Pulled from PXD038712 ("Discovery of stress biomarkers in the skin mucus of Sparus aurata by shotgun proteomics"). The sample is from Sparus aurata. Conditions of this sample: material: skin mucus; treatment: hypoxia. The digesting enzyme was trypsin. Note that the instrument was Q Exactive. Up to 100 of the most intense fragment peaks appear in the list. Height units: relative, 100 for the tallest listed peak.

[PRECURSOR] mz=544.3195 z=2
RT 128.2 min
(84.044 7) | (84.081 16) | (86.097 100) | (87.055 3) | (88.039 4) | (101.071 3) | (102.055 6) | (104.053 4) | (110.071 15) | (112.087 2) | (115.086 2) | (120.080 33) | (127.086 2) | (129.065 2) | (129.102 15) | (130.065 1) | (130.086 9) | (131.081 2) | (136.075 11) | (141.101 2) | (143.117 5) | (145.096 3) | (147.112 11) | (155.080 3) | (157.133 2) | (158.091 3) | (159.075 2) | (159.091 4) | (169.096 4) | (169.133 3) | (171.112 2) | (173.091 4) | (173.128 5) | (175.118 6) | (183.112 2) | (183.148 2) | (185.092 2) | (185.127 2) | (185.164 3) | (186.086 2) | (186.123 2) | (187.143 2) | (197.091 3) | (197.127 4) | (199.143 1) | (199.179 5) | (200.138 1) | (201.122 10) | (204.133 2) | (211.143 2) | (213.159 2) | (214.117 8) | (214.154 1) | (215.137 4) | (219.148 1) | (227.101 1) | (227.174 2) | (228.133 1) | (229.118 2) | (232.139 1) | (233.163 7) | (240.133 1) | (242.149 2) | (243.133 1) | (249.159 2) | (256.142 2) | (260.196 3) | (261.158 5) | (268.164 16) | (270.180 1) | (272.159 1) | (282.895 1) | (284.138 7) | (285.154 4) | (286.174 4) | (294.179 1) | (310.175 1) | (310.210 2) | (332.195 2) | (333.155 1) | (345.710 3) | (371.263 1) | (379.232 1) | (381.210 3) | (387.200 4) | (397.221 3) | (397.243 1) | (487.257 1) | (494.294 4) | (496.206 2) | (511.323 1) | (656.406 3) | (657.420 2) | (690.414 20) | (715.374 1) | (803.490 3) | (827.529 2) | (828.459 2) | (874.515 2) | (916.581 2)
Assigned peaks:
147.11  y1 +K
260.20  y2 +I
656.41  y5 +IPW
874.52  y7 +AF
214.12  b2 +VN
285.15  b3 +A
129.10  y1-H2O
130.09  y1-NH3
197.09  b2-NH3
186.12  a2
332.20  int(AFI)
333.16  int(NAF)
397.22  int(IPW)
84.08  imm. K-NH3
86.10  imm. L/I
87.06  imm. N
120.08  imm. F
159.09  imm. W
Likeliest peptide: VNAFIPWIK (prob. 0.98)
Mods: none; Molecular formula: C55H82N12O11; Theoretical neutral mass: 1086.6226 Da; Explained intensity: 45%; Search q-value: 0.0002; Order not fixed by the main ion series: V1-N2, I5-W7